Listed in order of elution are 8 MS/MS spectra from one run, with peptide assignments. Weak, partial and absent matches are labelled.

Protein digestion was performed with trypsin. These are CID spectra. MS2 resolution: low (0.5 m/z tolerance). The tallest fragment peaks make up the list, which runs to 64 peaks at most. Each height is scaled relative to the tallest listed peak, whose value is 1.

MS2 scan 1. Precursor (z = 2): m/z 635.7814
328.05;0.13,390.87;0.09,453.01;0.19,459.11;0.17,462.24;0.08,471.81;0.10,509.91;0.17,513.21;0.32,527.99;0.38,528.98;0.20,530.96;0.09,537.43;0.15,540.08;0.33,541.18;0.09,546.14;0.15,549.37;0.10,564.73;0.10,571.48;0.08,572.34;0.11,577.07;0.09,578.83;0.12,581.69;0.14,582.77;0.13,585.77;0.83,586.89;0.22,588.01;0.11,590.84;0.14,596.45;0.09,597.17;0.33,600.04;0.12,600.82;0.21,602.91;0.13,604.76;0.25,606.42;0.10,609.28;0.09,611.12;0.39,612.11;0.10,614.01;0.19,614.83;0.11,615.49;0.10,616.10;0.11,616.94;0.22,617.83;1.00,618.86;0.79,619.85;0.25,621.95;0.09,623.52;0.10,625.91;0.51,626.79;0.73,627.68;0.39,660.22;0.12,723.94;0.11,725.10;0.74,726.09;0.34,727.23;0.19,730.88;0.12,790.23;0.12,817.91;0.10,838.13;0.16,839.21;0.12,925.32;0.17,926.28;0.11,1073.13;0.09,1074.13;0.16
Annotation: {"453.01": "y3", "540.08": "y4", "611.12": "y5", "725.10": "y6", "838.13": "y7", "925.32": "y8", "546.14": "b5", "660.22": "b6", "328.05": "b3-H2O", "626.79": "p-H2O++", "541.18": "y4 iso1", "612.11": "y5 iso1", "726.09": "y6 iso1", "926.28": "y8 iso1"}
Likeliest peptide: DTESINASYDR
Reliability: 99%
Share of listed intensity explained: 27% | Backbone bonds with an ion: 6 of 10 | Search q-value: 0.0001

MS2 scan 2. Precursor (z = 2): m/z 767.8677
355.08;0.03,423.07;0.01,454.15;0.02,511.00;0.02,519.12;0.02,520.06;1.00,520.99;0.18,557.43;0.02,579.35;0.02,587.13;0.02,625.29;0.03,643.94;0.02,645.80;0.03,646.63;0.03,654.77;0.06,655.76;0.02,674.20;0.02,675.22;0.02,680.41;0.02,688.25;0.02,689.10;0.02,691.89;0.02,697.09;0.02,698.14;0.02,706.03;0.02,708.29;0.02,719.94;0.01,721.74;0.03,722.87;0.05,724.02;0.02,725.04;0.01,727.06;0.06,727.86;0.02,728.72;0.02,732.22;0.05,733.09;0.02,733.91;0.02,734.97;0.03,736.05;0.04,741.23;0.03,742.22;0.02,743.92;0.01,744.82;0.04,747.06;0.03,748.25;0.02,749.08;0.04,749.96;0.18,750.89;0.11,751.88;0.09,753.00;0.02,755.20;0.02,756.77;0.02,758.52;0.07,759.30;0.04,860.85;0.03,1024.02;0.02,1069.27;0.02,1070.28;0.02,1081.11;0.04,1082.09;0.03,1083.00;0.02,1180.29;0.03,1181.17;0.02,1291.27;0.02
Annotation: {"732.22": "y6", "1180.29": "y10", "654.77": "y11++", "355.08": "b3", "733.09": "y6 iso1", "1181.17": "y10 iso1"}
Likeliest peptide: ILQVGYEDEEDPK
Reliability: 90%
Share of listed intensity explained: 7% | Backbone bonds with an ion: 3 of 12 | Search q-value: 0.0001

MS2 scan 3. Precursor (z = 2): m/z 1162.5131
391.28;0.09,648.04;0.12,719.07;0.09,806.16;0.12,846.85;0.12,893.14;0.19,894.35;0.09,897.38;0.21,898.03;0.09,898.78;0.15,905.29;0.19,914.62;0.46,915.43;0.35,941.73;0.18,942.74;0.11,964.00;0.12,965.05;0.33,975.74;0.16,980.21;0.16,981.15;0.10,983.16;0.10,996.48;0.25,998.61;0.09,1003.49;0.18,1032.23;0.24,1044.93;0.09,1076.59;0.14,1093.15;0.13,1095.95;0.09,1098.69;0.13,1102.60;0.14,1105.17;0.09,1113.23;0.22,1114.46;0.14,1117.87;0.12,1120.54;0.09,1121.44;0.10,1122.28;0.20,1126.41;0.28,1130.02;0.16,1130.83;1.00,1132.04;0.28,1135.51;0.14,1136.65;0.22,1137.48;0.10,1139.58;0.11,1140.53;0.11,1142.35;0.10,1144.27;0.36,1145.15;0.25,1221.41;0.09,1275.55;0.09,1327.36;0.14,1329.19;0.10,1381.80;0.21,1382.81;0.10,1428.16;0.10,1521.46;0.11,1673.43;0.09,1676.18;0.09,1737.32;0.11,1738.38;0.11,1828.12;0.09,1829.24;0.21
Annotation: {"648.04": "y6", "719.07": "y7", "806.16": "y8", "893.14": "y9", "980.21": "y10", "1093.15": "y11", "1221.41": "y12", "914.62": "y17++", "996.48": "y18++", "1327.36": "b11-NH3", "981.15": "y10 iso1"}
Likeliest peptide: ATC(+57.02)YPSFM(+15.99)EQLSSSASAVESR
Reliability: 99%
Share of listed intensity explained: 17% | Backbone bonds with an ion: 9 of 20 | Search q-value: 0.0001

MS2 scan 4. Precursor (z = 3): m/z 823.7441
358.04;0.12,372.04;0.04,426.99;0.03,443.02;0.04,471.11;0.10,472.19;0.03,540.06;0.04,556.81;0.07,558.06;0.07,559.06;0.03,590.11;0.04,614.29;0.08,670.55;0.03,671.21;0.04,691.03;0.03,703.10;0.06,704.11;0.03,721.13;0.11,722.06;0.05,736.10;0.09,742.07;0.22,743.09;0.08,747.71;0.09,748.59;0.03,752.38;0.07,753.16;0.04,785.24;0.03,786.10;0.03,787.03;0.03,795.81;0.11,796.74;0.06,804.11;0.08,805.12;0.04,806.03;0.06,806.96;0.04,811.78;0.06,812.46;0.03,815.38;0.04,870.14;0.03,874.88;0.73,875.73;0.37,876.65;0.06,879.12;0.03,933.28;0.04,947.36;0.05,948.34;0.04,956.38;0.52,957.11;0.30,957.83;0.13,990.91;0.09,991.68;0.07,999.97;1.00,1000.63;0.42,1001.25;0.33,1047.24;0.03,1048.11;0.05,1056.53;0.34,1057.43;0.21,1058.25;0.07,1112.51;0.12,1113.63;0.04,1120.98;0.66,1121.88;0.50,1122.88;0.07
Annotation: {"1112.51": "y10", "614.29": "y11++", "752.38": "y13++", "795.81": "y14++", "874.88": "y16++", "956.38": "y17++", "999.97": "y18++", "1056.53": "y19++", "1120.98": "y20++", "747.71": "y20+++", "358.04": "b3", "471.11": "b4", "721.13": "b6", "736.10": "b13++", "990.91": "y18-H2O++", "472.19": "b4 iso1", "722.06": "b6 iso1", "1113.63": "y10 iso1"}
Likeliest peptide: VEELSYTGSYLDIEKPINAGDR
Reliability: 99%
Share of listed intensity explained: 51% | Backbone bonds with an ion: 10 of 21 | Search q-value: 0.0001

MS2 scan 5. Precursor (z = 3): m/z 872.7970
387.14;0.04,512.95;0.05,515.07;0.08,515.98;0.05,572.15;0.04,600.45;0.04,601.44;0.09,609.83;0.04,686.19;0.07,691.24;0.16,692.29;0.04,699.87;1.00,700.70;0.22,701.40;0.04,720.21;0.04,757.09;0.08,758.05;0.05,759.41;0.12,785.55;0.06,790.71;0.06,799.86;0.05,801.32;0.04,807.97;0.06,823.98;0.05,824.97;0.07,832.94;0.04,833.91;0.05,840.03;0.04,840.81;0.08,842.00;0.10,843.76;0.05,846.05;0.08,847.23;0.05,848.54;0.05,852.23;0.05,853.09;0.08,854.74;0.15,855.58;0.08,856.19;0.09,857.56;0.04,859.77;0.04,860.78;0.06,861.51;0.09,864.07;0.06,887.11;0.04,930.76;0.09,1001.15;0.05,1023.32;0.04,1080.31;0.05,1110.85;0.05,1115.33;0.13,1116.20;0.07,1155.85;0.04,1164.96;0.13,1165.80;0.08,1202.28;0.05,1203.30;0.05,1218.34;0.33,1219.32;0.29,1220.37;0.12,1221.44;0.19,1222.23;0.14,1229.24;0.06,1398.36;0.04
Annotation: {"387.14": "y3", "572.15": "y5", "686.19": "y6", "757.09": "y7", "1001.15": "y9", "1115.33": "y10", "1202.28": "y11", "1398.36": "y13", "699.87": "y13++", "1218.34": "b12", "609.83": "b12++", "930.76": "b18++", "1164.96": "b23++", "1221.44": "b24++", "601.44": "y11++ or b12-NH3++", "691.24": "y13-NH3++ or y13-H2O++", "758.05": "y7 iso1", "1116.20": "y10 iso1", "1219.32": "b12 iso1"}
Likeliest peptide: LALVGNLVHDSVPVSNDEANNAVIR
Reliability: 99%
Share of listed intensity explained: 49% | Backbone bonds with an ion: 10 of 24 | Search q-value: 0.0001

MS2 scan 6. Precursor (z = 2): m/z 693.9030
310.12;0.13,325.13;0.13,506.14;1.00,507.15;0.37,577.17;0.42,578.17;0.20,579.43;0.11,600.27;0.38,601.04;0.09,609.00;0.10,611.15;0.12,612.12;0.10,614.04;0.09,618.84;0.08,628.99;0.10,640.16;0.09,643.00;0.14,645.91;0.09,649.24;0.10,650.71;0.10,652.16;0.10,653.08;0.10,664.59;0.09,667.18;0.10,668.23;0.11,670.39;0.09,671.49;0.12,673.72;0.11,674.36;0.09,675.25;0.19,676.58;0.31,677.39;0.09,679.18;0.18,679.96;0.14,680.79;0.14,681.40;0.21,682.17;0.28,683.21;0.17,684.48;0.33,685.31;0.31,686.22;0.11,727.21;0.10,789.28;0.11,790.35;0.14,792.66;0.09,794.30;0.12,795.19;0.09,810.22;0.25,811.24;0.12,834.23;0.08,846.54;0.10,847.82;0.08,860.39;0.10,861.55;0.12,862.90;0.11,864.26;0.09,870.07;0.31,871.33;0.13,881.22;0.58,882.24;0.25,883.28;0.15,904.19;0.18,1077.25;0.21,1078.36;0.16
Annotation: {"310.12": "y2", "506.14": "y4", "577.17": "y5", "789.28": "y7", "904.19": "y8", "810.22": "b8", "881.22": "b9", "1077.25": "b11", "679.18": "b7-H2O", "864.26": "b9-NH3", "684.48": "p-H2O++", "507.15": "y4 iso1", "578.17": "y5 iso1", "811.24": "b8 iso1", "882.24": "b9 iso1", "1078.36": "b11 iso1"}
Likeliest peptide: LGAQLDVLAPVKY
Reliability: 98%
Share of listed intensity explained: 42% | Backbone bonds with an ion: 5 of 12 | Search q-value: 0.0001

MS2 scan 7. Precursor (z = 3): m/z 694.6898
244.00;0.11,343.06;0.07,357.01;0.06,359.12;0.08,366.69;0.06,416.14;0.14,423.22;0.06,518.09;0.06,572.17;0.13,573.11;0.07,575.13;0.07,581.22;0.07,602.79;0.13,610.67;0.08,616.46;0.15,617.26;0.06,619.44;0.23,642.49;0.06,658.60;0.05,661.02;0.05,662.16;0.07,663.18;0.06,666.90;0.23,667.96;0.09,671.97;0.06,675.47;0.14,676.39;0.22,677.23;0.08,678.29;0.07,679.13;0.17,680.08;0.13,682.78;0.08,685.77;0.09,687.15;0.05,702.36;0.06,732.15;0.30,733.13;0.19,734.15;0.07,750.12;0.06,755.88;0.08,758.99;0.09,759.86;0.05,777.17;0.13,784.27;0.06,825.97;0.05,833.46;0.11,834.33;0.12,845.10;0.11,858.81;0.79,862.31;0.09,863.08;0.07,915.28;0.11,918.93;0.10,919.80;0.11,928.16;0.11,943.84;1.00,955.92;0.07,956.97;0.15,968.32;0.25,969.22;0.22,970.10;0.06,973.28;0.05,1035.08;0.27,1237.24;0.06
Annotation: {"359.12": "y3", "416.14": "y4", "572.17": "y6", "732.15": "y7", "366.69": "y7++", "845.10": "y8", "423.22": "y8++", "973.28": "y10", "928.16": "y17++", "956.97": "y18++", "1237.24": "b12", "619.44": "b12++", "675.47": "b13++", "755.88": "b14++", "784.27": "b15++", "834.33": "b16++", "862.31": "b17++", "918.93": "b18++", "666.90": "b13-H2O++", "968.32": "b19++ or a9"}
Likeliest peptide: AVGYM(+15.99)VAQC(+57.02)LGAIC(+57.02)GVGLVK
Reliability: 90%
Share of listed intensity explained: 30% | Backbone bonds with an ion: 10 of 19 | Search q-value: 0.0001

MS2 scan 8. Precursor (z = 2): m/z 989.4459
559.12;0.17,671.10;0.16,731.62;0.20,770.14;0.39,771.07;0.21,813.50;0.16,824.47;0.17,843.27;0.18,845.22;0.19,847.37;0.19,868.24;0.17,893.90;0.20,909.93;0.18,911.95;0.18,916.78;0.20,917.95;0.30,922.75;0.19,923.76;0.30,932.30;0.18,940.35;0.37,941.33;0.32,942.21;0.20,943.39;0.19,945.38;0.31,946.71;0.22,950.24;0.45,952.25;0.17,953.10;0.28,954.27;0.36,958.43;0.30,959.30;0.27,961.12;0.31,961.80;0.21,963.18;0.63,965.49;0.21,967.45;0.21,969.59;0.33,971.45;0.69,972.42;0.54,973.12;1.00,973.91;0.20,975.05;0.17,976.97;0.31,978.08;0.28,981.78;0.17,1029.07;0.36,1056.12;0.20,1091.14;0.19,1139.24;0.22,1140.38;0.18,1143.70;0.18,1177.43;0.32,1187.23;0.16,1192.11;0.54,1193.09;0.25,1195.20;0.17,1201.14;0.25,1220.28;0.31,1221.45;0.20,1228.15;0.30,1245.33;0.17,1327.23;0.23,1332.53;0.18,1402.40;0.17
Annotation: {"559.12": "y5"}
Likeliest peptide: (+42.01)-ASEADMSGWTDLLHSSTK
Reliability: 55%
Alternative assignments: none of these [45%]